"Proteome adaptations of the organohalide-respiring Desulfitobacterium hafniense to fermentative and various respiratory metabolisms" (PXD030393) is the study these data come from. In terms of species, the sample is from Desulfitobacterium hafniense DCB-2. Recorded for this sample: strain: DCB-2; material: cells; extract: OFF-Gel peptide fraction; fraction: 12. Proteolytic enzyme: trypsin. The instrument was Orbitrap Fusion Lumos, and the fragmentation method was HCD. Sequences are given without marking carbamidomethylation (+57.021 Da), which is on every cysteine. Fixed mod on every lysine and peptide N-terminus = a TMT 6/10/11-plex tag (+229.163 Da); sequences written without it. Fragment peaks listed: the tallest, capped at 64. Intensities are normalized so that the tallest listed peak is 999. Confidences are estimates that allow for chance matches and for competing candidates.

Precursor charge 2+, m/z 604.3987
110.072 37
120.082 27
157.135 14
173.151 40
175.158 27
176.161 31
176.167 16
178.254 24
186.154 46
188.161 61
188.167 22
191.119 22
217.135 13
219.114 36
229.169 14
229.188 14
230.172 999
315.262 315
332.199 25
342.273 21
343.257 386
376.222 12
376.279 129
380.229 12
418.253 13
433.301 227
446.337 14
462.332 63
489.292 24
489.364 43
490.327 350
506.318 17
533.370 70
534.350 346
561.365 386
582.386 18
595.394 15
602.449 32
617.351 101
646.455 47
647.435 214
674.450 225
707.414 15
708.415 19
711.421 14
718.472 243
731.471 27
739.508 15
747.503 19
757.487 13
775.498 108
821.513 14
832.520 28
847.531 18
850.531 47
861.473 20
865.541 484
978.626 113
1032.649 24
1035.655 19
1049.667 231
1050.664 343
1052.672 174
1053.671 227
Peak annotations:
y(1) 376.279
y(2) 433.301
y(3) 534.350
y(4) 647.435
y(5) 718.472
y(6) 865.541
b(1) 343.257
b(2) 490.327
b(3) 561.365
b(4) 674.450
b(5) 775.498
b(6) 832.520
y(6)-H2O 847.531
b(5)-H2O 757.487
a(1) 315.262
a(2) 462.332
a(3) 533.370
a(4) 646.455
a(5) 747.503
precursor-H2O++ 595.394
internal FA-CO 191.119
internal FA 219.114
internal FAL 332.199
imm. F 120.082
whole tag 230.172
Possible sequences:
1. IFALTGK (confident)
PTMs: only the fixed ones
Molecular formula: C52[13C]8H100N10[15N]2O13
Calculated monoisotopic mass: 1206.7742 Da
Error: +7.2 ppm
Backbone bonds with an ion: 6 of 6
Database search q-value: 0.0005
Protein: NADH dehydrogenase (Quinone) (Dhaf_1397, B8FNS8)
Position in protein: 353-359
Neutral mass: 1206.783 Da
Order not shown by the fragments: none
Likely also present: STAQPFPLHLLK [z=3] - b(2) 418.253, b(3) 489.292, y(2) 489.364, y(3) 602.449, b(4) 617.351, y(4) 739.508, b(6) 861.473